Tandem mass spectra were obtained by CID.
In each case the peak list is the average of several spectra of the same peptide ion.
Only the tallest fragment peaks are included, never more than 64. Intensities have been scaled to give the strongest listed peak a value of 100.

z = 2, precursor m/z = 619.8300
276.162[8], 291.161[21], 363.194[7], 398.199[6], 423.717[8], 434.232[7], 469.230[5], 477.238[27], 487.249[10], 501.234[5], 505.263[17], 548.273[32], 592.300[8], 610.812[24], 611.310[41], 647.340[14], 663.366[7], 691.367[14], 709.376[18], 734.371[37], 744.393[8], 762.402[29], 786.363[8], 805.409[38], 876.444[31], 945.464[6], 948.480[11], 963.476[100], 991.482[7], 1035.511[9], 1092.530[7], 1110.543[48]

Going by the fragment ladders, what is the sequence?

The precursor, m/z 619.8300 with charge state 2+, has neutral mass 1237.645 Da.

y ions read from the C-terminal end; the starting point is water plus a proton (19.018):
y 291.161: +272.143 = a stretch of undetermined residues
y 477.238: +186.077 = W
y 548.273: +71.035 = A
y 647.340: +99.067 = V
y 734.371: +87.031 = S
y 805.409: +71.038 = A
y 876.444: +71.035 = A
y 963.476: +87.032 = S
y 1110.543: +147.067 = F
From the final y ion to the full peptide (MH+): 128.11 = K

The b series is read from the N-terminus and starts from a proton (1.007):
b2 276.162: +275.155 = a gap that could be F + K
b3 363.194: +87.032 = S
b4 434.232: +71.038 = A
b5 505.263: +71.031 = A
b6 592.300: +87.037 = S
b7 691.367: +99.067 = V
b8 762.402: +71.035 = A
b9 948.480: +186.078 = W
b10 1035.511: +87.031 = S
b11 1092.530: +57.019 = G
Final b -> MH+ less water: 128.11 = K

Assigned peptide KFSAASVAWSGK, theoretical mass 1237.646 Da.

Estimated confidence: very high
Peak labels:
291.16  y3
477.24  y4
548.27  y5
647.34  y6
734.37  y7
805.41  y8
876.44  y9
963.48  y10
1110.54  y11
276.16  b2
363.19  b3
434.23  b4
505.26  b5
592.30  b6
691.37  b7
762.40  b8
948.48  b9
1035.51  b10
1092.53  b11
945.46  y10-18
744.39  b8-18
663.37  a7
610.81  precursor-18^2+
611.31  precursor-17^2+